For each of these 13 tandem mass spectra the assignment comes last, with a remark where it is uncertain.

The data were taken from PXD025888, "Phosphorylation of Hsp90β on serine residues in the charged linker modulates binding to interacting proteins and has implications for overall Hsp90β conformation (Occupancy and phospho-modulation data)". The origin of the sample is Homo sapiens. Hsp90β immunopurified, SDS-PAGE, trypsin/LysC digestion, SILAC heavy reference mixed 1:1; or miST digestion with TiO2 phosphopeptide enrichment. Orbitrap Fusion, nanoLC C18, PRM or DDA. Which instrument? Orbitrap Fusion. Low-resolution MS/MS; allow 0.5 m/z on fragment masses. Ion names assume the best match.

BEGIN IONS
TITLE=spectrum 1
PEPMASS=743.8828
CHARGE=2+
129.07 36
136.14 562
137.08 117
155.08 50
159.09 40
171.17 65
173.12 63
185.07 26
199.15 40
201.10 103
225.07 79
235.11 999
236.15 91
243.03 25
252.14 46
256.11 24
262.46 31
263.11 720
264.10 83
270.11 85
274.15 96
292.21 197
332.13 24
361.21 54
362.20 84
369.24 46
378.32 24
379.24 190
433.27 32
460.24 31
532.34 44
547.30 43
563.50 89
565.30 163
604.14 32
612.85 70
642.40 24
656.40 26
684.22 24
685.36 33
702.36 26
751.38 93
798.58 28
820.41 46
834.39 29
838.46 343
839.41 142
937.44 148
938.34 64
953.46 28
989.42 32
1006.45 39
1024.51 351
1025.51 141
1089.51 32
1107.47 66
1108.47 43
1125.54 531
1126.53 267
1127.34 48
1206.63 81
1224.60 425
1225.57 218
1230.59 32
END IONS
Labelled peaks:
155.08	y_1 +K(+8.01)
292.21	y_2 +H
379.24	y_3 +S
565.30	y_4 +W
751.38	y_5 +W
838.46	y_6 +S
937.44	y_7 +V
1024.51	y_8 +S
1125.54	y_9 +T
563.50	y_9++
1224.60	y_10 +V
612.85	y_10++
263.11	b_2 +YV
362.20	b_3 +V
274.15	y_2-H2O
361.21	y_3-H2O
547.30	y_4-H2O
820.41	y_6-H2O
1006.45	y_8-H2O
1107.47	y_9-H2O
1206.63	y_10-H2O
532.34	b_5-H2O
235.11	a_2
159.09	imm W
839.41	y_6 isotope
938.34	y_7 isotope
1025.51	y_8 isotope
1126.53	y_9 isotope
1225.57	y_10 isotope
Assignment: YVVTSVSWWSHK(+8.01) 99%
Modifications: a heavy SILAC label on K12
Theoretical neutral mass: 1485.7496 Da
Intensity explained: 74%
Precursor neutral mass: 1485.751 Da

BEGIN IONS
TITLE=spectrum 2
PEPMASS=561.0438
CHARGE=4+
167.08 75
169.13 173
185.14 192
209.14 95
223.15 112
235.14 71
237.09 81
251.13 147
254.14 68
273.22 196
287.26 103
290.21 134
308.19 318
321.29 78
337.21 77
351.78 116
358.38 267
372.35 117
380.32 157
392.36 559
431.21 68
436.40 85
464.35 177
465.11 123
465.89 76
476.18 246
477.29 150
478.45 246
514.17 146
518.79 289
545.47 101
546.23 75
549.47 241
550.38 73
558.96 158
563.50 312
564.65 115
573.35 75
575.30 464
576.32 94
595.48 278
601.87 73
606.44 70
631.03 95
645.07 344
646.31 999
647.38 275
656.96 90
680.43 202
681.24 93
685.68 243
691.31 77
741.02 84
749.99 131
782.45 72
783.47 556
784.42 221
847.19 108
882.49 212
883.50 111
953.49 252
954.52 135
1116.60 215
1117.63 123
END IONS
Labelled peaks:
185.14	y_1 +R(+10.01)
476.18	y_3 +YQ
575.30	y_4 +V
646.31	y_5 +A
783.47	y_6 +H
392.36	y_6++
882.49	y_7 +V
953.49	y_8 +A
1116.60	y_9 +Y
656.96	y_11++ +PV
749.99	y_13++ +EG
847.19	y_15++ +GH
691.31	y_18+++ +HLQ
308.19	b_3 +AVH
549.47	b_5 +LQ
606.44	b_6 +G
372.35	b_7++ +H
563.50	b_11++
645.07	b_12++ +Y
680.43	b_13++ +A
167.08	y_1-H2O
741.02	y_13-H2O++
290.21	b_3-H2O
550.38	b_5 isotope
576.32	y_4 isotope
647.38	y_5 isotope
784.42	y_6 isotope
954.52	y_8 isotope
1117.63	y_9 isotope
Assignment: AVHLQGHEGPVYAVHAVYQR(+10.01) 99%
Modifications: a heavy SILAC label on R20
Theoretical neutral mass: 2240.1478 Da
Intensity explained: 60%
Precursor neutral mass: 2240.146 Da

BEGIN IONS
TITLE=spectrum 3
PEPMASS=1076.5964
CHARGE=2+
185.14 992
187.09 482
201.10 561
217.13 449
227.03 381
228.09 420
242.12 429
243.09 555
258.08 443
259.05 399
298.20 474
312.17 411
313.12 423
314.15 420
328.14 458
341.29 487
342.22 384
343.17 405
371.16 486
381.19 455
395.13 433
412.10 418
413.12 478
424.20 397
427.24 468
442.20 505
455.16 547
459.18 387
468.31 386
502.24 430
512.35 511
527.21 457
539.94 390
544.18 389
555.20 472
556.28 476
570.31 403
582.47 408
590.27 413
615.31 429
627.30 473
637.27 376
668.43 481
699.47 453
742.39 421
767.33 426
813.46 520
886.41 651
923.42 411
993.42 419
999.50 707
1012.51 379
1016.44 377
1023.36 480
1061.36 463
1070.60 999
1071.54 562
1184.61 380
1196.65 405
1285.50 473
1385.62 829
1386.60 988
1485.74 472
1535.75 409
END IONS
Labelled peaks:
413.12	y_3 +EEK(+8.01)
627.30	y_5 +TI
742.39	y_6 +D
813.46	y_7 +A
999.50	y_9 +SV
1070.60	y_10 +A
1385.62	y_13 +TTI
185.14	b_2 +LA
298.20	b_3 +L
427.24	b_4 +E
555.20	b_5 +Q
668.43	b_6 +L
767.33	b_7 +V
1071.54	y_10 isotope
Assignment: LALEQLVTTIASVADTIEEK(+8.01) 99%
Modifications: a heavy SILAC label on K20
Theoretical neutral mass: 2151.1766 Da
Intensity explained: 27%
Precursor neutral mass: 2151.178 Da

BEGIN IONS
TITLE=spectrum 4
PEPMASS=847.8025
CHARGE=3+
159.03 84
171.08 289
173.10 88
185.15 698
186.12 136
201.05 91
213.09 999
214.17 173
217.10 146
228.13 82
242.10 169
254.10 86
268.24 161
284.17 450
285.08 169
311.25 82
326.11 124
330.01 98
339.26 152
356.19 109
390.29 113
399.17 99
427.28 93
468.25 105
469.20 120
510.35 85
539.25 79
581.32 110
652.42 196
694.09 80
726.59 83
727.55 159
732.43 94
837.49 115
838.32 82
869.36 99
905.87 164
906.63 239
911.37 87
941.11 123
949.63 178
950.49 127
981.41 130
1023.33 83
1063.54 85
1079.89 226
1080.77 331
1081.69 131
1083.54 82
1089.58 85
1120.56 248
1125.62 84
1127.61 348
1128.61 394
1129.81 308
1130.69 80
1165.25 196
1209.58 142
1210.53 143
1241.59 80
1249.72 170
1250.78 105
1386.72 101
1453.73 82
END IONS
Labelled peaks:
268.24	y_2 +LK(+8.01)
339.26	y_3 +A
468.25	y_4 +E
581.32	y_5 +I
652.42	y_6 +A
837.49	y_8 +NA
1063.54	y_10 +LL
1249.72	y_12 +GE
1386.72	y_13 +H
694.09	y_13++
905.87	y_17++
949.63	y_18++ +S
1023.33	y_19++ +F
1165.25	y_23++
213.09	b_2 +LV
284.17	b_3 +A
1120.56	y_22-H2O++
1128.61	b_23-H2O++
185.15	a_2
1250.78	y_12 isotope
Assignment: LVAVGGFSPNVNHGELLNAAIEALK(+8.01) 99%
Modifications: a heavy SILAC label on K25
Theoretical neutral mass: 2540.3842 Da
Intensity explained: 45%
Precursor neutral mass: 2540.386 Da

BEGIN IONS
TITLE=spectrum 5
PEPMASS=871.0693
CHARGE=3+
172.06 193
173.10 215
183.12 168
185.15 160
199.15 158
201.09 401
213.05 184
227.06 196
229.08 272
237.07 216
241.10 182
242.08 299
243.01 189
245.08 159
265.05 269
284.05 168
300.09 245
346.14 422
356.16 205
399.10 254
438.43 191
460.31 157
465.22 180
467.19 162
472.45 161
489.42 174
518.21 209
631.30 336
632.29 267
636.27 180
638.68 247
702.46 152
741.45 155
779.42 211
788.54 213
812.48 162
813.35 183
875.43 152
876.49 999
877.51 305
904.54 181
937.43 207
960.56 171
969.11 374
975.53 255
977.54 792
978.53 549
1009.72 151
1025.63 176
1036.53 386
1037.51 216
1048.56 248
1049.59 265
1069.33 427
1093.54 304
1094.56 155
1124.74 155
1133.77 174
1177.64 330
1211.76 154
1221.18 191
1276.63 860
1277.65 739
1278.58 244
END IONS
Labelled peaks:
242.08	y_2 +SK(+8.01)
356.16	y_3 +N
631.30	y_5 +FQ
1036.53	y_8 +EEF
812.48	y_12++
904.54	y_14++ +AI
969.11	y_15++ +E
1025.63	y_16++ +I
1069.33	y_17++ +S
1133.77	y_18++ +E
172.06	b_2 +GN
346.14	b_4 +SS
875.43	b_9
788.54	b_14++
467.19	y_4-NH3
241.10	b_3-H2O
1037.51	y_8 isotope
Assignment: GNSSESIEAIR(+10.01)EYEEEFFQNSK(+8.01) 99%
Modifications: a heavy SILAC label on R11 and a heavy SILAC label on K22
Theoretical neutral mass: 2610.1841 Da
Intensity explained: 25%
Precursor neutral mass: 2610.186 Da

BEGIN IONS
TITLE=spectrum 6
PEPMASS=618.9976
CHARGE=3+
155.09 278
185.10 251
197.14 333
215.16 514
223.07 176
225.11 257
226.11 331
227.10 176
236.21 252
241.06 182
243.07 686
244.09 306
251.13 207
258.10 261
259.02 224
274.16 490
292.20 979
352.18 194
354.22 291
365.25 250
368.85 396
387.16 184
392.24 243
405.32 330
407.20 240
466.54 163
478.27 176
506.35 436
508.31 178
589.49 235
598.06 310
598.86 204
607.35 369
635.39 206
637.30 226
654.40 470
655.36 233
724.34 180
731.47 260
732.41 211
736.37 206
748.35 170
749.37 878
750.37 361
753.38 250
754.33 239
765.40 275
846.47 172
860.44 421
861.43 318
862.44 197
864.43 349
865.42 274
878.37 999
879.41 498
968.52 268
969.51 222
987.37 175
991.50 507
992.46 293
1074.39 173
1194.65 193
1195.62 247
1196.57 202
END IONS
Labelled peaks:
155.09	y_1 +K(+8.01)
292.20	y_2 +H
405.32	y_3 +L
506.35	y_4 +T
635.39	y_5 +E
749.37	y_6 +N
878.37	y_7 +E
991.50	y_8 +L
236.21	b_2 +VK(+8.01)
365.25	b_3 +E
478.27	b_4 +L
607.35	b_5 +E
736.37	b_6 +E
368.85	b_6++
864.43	b_7 +Q
274.16	y_2-H2O
387.16	y_3-H2O
750.37	y_6 isotope
879.41	y_7 isotope
992.46	y_8 isotope
Assignment: VK(+8.01)ELEEQLENETLHK(+8.01) 99%
Modifications: a heavy SILAC label on K2 and a heavy SILAC label on K15
Theoretical neutral mass: 1853.9706 Da
Intensity explained: 43%
Precursor neutral mass: 1853.971 Da

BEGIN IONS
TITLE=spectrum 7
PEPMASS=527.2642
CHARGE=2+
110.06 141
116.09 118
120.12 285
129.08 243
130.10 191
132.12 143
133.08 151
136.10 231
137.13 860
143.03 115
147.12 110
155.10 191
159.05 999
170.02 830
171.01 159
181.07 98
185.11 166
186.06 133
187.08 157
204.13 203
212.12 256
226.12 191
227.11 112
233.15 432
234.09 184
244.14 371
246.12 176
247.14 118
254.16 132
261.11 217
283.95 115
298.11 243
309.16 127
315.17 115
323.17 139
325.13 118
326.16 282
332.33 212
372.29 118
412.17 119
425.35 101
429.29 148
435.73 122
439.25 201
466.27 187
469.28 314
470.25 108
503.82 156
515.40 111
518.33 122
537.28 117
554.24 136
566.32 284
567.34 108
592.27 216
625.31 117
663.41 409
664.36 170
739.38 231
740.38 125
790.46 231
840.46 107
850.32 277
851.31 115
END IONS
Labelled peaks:
155.10	y_1 +K(+8.01)
212.12	y_2 +G
326.16	y_3 +N
439.25	y_4 +L
554.24	y_5 +D
625.31	y_6 +A
739.38	y_7 +N
315.17	b_2 +WQ
429.29	b_3 +N
137.13	y_1-H2O
309.16	y_3-NH3
537.28	y_5-NH3
298.11	b_2-NH3
412.17	b_3-NH3
518.33	precursor-H2O++
740.38	y_7 isotope
Assignment: WQNADLNGK(+8.01) 99%
Modifications: a heavy SILAC label on K9
Theoretical neutral mass: 1052.5131 Da
Intensity explained: 25%
Precursor neutral mass: 1052.514 Da

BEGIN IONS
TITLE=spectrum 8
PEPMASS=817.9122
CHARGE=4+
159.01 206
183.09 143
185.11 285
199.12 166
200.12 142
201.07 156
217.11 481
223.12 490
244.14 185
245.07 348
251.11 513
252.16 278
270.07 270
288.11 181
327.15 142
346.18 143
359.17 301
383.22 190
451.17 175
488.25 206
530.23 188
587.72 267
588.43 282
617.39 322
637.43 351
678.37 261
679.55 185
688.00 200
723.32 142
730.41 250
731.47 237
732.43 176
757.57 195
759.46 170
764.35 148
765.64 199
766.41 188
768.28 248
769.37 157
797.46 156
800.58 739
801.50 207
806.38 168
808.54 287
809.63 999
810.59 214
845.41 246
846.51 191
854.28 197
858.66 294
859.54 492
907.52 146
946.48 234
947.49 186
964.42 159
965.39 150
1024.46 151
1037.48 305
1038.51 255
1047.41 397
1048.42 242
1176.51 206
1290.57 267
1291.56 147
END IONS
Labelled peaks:
270.07	y_2 +DK(+8.01)
383.22	y_3 +L
530.23	y_4 +F
617.39	y_5 +S
730.41	y_6 +L
845.41	y_7 +D
946.48	y_8 +T
1176.51	y_10 +ET
1290.57	y_11 +N
251.11	b_2 +HI
451.17	b_4 +AE
678.37	b_6 +LN
1037.48	b_9 +PYV
587.72	b_10++ +H
637.43	b_11++ +V
688.00	b_12++ +T
809.63	b_15-H2O++
907.52	b_17-H2O++
223.12	a_2
1047.41	y_9 or b_19++
1038.51	b_9 isotope
1291.56	y_11 isotope
Assignment: HIAELNPYVHVTSSSVPFNETTDLSFLDK(+8.01) 99%
Modifications: a heavy SILAC label on K29
Theoretical neutral mass: 3267.6179 Da
Intensity explained: 41%
Precursor neutral mass: 3267.620 Da

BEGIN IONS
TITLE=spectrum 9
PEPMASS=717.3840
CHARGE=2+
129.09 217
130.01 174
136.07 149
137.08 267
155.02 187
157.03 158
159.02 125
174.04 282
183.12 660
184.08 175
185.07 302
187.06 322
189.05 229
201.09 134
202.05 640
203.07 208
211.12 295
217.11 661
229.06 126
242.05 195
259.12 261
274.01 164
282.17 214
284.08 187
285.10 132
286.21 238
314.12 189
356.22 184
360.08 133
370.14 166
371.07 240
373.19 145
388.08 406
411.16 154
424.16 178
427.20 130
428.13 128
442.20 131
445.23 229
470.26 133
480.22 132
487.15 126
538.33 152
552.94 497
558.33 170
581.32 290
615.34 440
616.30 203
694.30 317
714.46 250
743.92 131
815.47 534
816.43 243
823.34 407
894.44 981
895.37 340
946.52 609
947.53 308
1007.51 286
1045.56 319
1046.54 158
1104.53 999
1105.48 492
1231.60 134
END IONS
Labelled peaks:
185.07	y_1 +R(+10.01)
286.21	y_2 +T
480.22	y_4 +GH
581.32	y_5 +T
694.30	y_6 +L
823.34	y_7 +E
894.44	y_8 +A
1007.51	y_9 +I
1104.53	y_10 +P
552.94	y_10++
217.11	b_2 +SE
427.20	b_4 +LP
1231.60	b_12-H2O
189.05	a_2
895.37	y_8 isotope
1105.48	y_10 isotope
Assignment: SELPIAELTGHTR(+10.01) 99%
Modifications: a heavy SILAC label on R13
Theoretical neutral mass: 1432.7550 Da
Intensity explained: 36%
Precursor neutral mass: 1432.753 Da

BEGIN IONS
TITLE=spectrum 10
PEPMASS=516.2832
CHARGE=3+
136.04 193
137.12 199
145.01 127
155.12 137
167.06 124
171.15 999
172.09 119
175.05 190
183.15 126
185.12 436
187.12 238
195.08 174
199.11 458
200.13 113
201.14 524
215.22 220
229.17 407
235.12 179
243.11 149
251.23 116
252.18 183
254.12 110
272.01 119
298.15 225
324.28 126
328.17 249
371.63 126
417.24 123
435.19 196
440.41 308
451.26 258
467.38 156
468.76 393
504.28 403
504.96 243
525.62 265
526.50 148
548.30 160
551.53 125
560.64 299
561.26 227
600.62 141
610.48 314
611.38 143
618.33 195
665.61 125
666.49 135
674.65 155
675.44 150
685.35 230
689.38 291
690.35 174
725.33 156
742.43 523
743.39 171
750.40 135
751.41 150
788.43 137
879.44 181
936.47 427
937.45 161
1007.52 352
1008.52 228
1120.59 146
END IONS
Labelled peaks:
185.12	y_1 +R(+10.01)
272.01	y_2 +S
435.19	y_3 +Y
548.30	y_4 +L
685.35	y_5 +H
742.43	y_6 +G
879.44	y_7 +H
440.41	y_7++
936.47	y_8 +G
468.76	y_8++
1007.52	y_9 +A
504.28	y_9++
1120.59	y_10 +L
561.26	y_10++
610.48	y_11++ +V
199.11	b_2 +VV
328.17	b_3 +E
167.06	y_1-H2O
254.12	y_2-H2O
417.24	y_3-H2O
725.33	y_6-NH3
171.15	a_2
371.63	b_11+++ or y_6++
136.04	imm Y
743.39	y_6 isotope
937.45	y_8 isotope
1008.52	y_9 isotope
Assignment: VVEVLAGHGHLYSR(+10.01) 99%
Modifications: a heavy SILAC label on R14
Theoretical neutral mass: 1545.8291 Da
Intensity explained: 52%
Precursor neutral mass: 1545.828 Da

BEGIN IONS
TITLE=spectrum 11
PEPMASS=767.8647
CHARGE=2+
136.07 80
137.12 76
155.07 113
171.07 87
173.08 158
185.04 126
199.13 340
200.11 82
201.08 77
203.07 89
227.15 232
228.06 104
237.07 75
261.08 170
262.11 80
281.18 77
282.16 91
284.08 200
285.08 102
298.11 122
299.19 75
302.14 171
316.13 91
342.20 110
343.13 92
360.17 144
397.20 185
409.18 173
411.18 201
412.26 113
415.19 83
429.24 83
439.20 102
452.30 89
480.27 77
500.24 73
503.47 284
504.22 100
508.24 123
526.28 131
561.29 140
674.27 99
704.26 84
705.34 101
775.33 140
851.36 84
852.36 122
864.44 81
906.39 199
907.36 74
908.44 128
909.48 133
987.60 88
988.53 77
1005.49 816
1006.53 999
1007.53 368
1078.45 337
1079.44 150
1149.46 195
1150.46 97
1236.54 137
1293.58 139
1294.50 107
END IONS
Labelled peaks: none
Assignment: no confident match
Precursor neutral mass: 1533.715 Da

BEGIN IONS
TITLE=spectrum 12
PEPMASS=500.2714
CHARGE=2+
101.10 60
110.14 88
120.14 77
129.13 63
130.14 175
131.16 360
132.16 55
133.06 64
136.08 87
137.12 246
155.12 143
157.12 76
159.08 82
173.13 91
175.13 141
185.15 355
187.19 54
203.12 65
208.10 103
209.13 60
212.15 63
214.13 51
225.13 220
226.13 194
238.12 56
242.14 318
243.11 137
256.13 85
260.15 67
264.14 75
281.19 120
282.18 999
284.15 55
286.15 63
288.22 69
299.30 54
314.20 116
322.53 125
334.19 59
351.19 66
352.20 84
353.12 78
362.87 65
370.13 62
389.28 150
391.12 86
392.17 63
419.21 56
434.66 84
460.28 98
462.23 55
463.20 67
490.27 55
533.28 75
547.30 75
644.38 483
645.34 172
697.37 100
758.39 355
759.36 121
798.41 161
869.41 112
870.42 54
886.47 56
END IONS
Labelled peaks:
155.12	y_1 +K(+8.01)
226.13	y_2 +A
389.28	y_3 +Y
460.28	y_4 +A
547.30	y_5 +S
644.38	y_6 +P
758.39	y_7 +N
886.47	y_8 +Q
242.14	b_2 +IQ
137.12	y_1-H2O
208.10	y_2-H2O
869.41	y_8-NH3
225.13	b_2-NH3
214.13	a_2
136.08	imm Y
645.34	y_6 isotope
759.36	y_7 isotope
870.42	y_8-NH3 isotope
Assignment: IQNPSAYAK(+8.01) 99%
Modifications: a heavy SILAC label on K9
Theoretical neutral mass: 998.5276 Da
Intensity explained: 37%
Precursor neutral mass: 998.528 Da

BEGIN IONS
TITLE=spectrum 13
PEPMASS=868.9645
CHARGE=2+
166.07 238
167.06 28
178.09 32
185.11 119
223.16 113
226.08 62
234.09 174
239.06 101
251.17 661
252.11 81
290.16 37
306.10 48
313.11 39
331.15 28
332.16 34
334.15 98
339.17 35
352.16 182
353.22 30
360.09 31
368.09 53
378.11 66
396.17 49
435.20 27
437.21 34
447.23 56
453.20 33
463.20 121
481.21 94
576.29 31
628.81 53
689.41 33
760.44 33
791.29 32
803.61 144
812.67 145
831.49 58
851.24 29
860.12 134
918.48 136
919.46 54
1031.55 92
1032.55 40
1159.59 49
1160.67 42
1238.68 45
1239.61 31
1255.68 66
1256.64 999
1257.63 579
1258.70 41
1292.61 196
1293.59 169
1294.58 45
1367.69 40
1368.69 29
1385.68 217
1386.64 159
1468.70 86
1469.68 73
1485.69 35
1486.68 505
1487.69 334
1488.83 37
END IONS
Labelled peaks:
185.11	y_1 +R(+10.01)
447.23	y_3 +YV
576.29	y_4 +E
689.41	y_5 +L
760.44	y_6 +A
831.49	y_7 +A
918.48	y_8 +S
1031.55	y_9 +L
1159.59	y_10 +Q
1256.64	y_11 +P
628.81	y_11++
1385.68	y_12 +E
1486.68	y_13 +T
812.67	y_14++ +H
251.17	b_2 +IH
352.16	b_3 +T
481.21	b_4 +E
1238.68	y_11-H2O
1367.69	y_12-H2O
1468.70	y_13-H2O
803.61	y_14-H2O++
234.09	b_2-NH3
334.15	b_3-H2O
463.20	b_4-H2O
223.16	a_2
453.20	a_4
860.12	precursor-H2O++
353.22	b_3 isotope
919.46	y_8 isotope
1032.55	y_9 isotope
1160.67	y_10 isotope
1257.63	y_11 isotope
1386.64	y_12 isotope
1487.69	y_13 isotope
Assignment: IHTEPQLSAALEYVR(+10.01) 99%
Modifications: a heavy SILAC label on R15
Theoretical neutral mass: 1735.9133 Da
Intensity explained: 76%
Precursor neutral mass: 1735.914 Da